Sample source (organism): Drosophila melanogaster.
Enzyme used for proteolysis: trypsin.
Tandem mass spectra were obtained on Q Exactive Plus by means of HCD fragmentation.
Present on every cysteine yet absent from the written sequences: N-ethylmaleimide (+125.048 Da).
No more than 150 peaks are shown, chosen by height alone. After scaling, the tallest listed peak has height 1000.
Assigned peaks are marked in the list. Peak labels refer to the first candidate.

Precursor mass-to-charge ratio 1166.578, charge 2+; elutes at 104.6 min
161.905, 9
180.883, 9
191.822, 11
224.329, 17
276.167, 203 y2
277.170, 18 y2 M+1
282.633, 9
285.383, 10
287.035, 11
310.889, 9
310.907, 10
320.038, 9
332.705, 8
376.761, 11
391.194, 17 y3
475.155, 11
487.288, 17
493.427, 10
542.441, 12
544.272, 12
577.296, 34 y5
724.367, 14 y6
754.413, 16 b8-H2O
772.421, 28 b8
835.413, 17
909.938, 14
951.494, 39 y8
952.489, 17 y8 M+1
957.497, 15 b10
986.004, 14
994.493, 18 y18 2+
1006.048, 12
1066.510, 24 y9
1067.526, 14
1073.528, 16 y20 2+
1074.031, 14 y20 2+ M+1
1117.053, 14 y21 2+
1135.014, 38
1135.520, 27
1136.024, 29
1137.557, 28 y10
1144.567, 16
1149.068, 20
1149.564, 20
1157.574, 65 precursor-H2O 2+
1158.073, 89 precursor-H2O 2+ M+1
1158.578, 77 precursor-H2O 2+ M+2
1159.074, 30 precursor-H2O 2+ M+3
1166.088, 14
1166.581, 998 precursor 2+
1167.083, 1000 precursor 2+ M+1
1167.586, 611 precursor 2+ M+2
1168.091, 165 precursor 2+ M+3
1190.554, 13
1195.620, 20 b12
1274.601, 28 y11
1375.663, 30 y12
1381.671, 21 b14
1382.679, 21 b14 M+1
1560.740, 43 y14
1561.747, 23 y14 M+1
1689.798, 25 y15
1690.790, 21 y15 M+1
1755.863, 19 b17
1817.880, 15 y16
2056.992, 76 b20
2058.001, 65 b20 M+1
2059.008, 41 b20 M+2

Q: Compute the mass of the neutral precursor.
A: Subtract 1.00728 from the m/z and multiply the result by 2: 2331.141 Da.

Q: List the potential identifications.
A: VSGTGLKEGQTHADNIFSVDTR, 0.99

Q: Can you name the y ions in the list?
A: y2, y3, y5, y6, y8, y9, y10, y11, y12, y14, y15, y16, y18, y20 and y21.

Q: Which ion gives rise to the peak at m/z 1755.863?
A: Assignment for m/z 1755.863: b17, i.e. the first 17 residues (VSGTGLKEGQTHADNIF), charge 1+.